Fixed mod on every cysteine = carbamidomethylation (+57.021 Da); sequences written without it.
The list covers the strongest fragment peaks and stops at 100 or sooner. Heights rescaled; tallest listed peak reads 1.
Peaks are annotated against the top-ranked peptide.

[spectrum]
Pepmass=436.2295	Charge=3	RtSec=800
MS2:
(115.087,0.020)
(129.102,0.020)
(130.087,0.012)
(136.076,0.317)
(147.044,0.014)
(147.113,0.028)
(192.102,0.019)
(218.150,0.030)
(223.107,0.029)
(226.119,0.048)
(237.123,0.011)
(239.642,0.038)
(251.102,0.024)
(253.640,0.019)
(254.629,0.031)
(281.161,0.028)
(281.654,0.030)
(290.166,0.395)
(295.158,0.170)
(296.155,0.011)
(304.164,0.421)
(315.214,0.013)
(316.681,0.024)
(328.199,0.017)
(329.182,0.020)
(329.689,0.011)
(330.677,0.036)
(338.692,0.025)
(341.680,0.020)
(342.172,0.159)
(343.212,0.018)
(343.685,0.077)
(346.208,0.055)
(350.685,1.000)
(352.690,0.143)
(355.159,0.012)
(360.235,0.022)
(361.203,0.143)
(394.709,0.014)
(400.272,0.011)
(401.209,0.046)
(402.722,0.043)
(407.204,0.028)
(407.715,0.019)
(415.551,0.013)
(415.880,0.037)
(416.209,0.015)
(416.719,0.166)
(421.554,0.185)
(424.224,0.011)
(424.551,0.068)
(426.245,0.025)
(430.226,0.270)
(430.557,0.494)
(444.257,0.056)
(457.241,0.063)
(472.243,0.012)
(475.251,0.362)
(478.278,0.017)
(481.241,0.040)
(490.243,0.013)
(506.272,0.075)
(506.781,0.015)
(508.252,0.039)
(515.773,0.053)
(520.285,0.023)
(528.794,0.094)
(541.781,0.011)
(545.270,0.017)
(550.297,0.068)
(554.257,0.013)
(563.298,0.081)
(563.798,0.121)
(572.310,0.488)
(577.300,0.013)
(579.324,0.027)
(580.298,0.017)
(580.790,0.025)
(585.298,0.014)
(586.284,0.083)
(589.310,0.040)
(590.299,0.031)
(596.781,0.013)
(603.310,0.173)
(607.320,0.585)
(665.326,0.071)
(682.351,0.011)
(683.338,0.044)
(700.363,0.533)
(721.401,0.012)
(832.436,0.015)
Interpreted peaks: y1-H2O+ = 129.102 | y1-NH3+ = 130.087 | Imm-Y = 136.076 | y1+ = 147.113 | y2+ = 218.150 | a2+ = 223.107 | internal PQ = 226.119 | b2+ = 251.102 | b4++ = 253.640 | b5-H2O++ = 295.158 | b5++ = 304.164 | y3-H2O+ = 328.199 | y3-NH3+ = 329.182 | y6-H2O++ = 341.680 | y6-NH3++ = 342.172 | internal SRV = 343.212 | b6-H2O++ = 343.685 | y3+ = 346.208 | y6++ = 350.685 | b6++ = 352.690 | internal PQE = 355.159 | y7++ = 401.209 | b3+ = 407.204 | b7-H2O++ = 407.715 | b7++ = 416.719 | precursor-H2O+++ = 430.226 | precursor-NH3+++ = 430.557 | internal SRVT = 444.257 | y4-H2O+ = 457.241 | y4+ = 475.251 | a4+ = 478.278 | b8++ = 481.241 | b4+ = 506.272 | y9-NH3++ = 520.285 | y9++ = 528.794 | b9++ = 545.270 | internal PQEQA = 554.257 | y10-NH3++ = 563.798 | y10++ = 572.310 | a5+ = 579.324 | b10++ = 580.790 | y5-H2O+ = 585.298 | y5-NH3+ = 586.284 | b5-H2O+ = 589.310 | b5-NH3+ = 590.299 | y5+ = 603.310 | b5+ = 607.320 | y6-H2O+ = 682.351 | y6-NH3+ = 683.338 | y6+ = 700.363 | b7+ = 832.436
Top hit: YSRVTPQEQAK - 99%
Chemical formula: C56H91N17O19
Mass error: -0.8 ppm
Cleavages seen: 10 of 10
Stretches of unproven order: none

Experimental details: Experimental condition: run type: standard. Fragmentation: HCD. Source: synthetic peptides.